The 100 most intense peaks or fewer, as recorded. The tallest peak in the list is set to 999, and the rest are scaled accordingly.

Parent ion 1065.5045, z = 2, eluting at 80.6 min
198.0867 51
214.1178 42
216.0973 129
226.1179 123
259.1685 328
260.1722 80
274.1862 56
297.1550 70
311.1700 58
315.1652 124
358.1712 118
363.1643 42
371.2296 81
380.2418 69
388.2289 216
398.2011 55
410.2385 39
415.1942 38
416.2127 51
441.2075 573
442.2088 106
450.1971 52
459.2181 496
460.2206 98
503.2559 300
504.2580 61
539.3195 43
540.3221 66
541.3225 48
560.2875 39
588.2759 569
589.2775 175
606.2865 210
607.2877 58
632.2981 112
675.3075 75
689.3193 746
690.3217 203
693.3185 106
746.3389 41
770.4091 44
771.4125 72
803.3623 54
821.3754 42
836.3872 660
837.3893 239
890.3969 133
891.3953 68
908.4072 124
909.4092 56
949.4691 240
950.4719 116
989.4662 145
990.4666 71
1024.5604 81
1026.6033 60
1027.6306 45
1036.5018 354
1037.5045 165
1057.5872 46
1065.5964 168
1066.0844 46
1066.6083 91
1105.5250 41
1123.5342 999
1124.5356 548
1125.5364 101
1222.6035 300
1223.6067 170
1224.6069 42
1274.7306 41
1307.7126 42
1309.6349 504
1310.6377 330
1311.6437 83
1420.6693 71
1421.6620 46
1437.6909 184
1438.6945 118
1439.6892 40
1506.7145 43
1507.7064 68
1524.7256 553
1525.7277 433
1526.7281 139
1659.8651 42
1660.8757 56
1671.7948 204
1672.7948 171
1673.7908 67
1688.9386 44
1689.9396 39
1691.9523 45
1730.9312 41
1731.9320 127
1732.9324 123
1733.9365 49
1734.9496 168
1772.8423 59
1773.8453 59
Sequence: (+43.01)-TVNTFSQSVSSLFGEDNVR, 99%
Mods: carbamylation on the N-terminus
Formula: C90H140N26O34
Precursor error: -3.8 ppm
Matched intensity: 84%
Protein match: BRI3-binding protein (BRI3BP, Q8WY22)
Position in protein: 49-67
Taxon: Homo sapiens
Order not fixed by the main ion series: T1-N3, V18-R19
Annotated peaks: y2 = 274.19; y3 = 388.23; y4 = 503.26; y5 = 632.30; y6 = 689.32; y7 = 836.39; y8 = 949.47; y9 = 1036.50; y10 = 1123.53; y11 = 1222.60; y12 = 1309.63; y13 = 1437.69; y14 = 1524.73; y15 = 1671.79; y16 = 1772.84; b3 = 358.17; b4 = 459.22; b5 = 606.29; b6 = 693.32; b7 = 821.38; b8 = 908.41; y10-H2O = 1105.53; y13-NH3 = 1420.67; y14-H2O = 1506.71; y14-NH3 = 1507.71; b2-H2O = 226.12; b4-H2O = 441.21; b5-H2O = 588.28; b6-H2O = 675.31; b7-H2O = 803.36; b8-H2O = 890.40; b9-H2O = 989.47; int. NT-H2O = 198.09; int. VN = 214.12; int. NT = 216.10; int. VNT-H2O = 297.16; int. VNT = 315.17; int. NTF = 363.16; int. NTFS = 450.20; b4-H2O M+1 = 442.21; b4 M+1 = 460.22; y4 M+1 = 504.26; b5-H2O M+1 = 589.28; b5 M+1 = 607.29; y6 M+1 = 690.32; y7 M+1 = 837.39; b8-H2O M+1 = 891.40; b8 M+1 = 909.41; y8 M+1 = 950.47; b9-H2O M+1 = 990.47; y9 M+1 = 1037.50; y10 M+1 = 1124.54; y10 M+2 = 1125.54; y11 M+1 = 1223.61; y11 M+2 = 1224.61; y12 M+1 = 1310.64; y12 M+2 = 1311.64; y13-NH3 M+1 = 1421.66; y13 M+1 = 1438.69; y13 M+2 = 1439.69; y14 M+1 = 1525.73; y14 M+2 = 1526.73; y15 M+1 = 1672.79; y15 M+2 = 1673.79; y16 M+1 = 1773.85

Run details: The sample under study is from Homo sapiens. Conditions of this sample: strain: BT-474; material: cultured breast cancer cells; extract: full proteome, hydrophilic strong anion exchange fractionation; fraction: 9. Digested with trypsin. Tandem mass spectra were obtained by HCD.